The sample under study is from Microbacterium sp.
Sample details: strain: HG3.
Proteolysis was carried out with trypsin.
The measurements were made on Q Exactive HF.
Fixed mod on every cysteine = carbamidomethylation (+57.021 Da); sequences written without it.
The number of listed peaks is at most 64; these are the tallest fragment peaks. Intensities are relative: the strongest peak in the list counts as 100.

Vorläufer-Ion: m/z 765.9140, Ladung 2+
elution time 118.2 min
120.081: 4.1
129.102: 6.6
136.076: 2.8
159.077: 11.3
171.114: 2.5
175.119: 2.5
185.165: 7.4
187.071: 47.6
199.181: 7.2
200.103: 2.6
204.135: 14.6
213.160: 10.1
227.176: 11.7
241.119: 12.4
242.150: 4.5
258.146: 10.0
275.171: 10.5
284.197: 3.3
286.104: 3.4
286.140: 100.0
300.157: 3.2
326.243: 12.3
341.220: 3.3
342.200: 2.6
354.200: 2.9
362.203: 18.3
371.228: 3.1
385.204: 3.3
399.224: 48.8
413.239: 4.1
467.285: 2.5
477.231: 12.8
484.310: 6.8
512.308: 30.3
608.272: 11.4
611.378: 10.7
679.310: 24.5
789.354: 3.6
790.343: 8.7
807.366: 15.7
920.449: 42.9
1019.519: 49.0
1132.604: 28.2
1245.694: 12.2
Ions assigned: 129.102 y1-H2O | 159.077 a2 | 171.114 internal AV | 185.165 internal VL-CO | 187.071 b2 | 199.181 internal LL-CO | 200.103 internal QA | 204.135 y2 | 213.160 internal VL | 227.176 internal LL | 242.150 internal LQ | 258.146 a3 | 275.171 y3 | 284.197 internal AVL | 286.140 b3 | 326.243 internal VLL | 341.220 internal VLQ | 362.203 y4 | 371.228 a4 | 399.224 b4 | 477.231 y5 | 484.310 a5 | 512.308 b5 | 608.272 y6 | 611.378 b6 | 679.310 y7 | 789.354 y8-H2O | 790.343 y8-NH3 | 807.366 y8 | 920.449 y9 | 1019.519 y10 | 1132.604 y11 | 1245.694 y12
Putative peptide: DAVLLVLQAMDSAGK [99%]
Modified residues: none
Molecular formula: C66H115N17O22S
Calculated mass: 1529.8123 Da
Mass error: +0.7 ppm
Bond coverage: 12 of 14
Measured neutral mass: 1529.813 Da